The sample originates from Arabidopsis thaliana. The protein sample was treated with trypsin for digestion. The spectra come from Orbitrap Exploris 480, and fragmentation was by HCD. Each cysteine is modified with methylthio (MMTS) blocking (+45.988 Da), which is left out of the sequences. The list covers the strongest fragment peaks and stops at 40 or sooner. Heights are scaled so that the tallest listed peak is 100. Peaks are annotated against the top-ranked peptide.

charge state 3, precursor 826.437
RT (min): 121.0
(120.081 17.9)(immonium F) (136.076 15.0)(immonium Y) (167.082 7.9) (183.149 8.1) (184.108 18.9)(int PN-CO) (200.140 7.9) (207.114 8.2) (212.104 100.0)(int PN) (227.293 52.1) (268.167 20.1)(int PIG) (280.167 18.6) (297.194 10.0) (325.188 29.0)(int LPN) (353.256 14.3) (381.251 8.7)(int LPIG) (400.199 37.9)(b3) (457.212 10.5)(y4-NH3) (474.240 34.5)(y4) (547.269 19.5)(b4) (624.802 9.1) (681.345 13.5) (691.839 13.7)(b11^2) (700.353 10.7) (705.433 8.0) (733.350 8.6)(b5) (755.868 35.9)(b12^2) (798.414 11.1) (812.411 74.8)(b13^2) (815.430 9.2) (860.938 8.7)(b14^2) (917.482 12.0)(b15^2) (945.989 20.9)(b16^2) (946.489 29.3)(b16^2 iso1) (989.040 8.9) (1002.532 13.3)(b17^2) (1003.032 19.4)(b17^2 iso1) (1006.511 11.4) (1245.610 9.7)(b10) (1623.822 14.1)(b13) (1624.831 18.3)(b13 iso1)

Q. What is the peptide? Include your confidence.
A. VYHFWQVDLGHQLPIGLPNIM
How sure: 90%

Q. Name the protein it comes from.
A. Oil body-associated protein 1A (OBAP1A, Q9ZVY7), residues 148 to 168.

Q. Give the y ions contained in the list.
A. y4.

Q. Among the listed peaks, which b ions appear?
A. b3, b4, b5, b10, b11, b12, b13, b14, b15, b16 and b17.

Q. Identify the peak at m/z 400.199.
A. m/z 400.199 is labelled b3, which refers to the first 3 residues (VYH), charge 1+.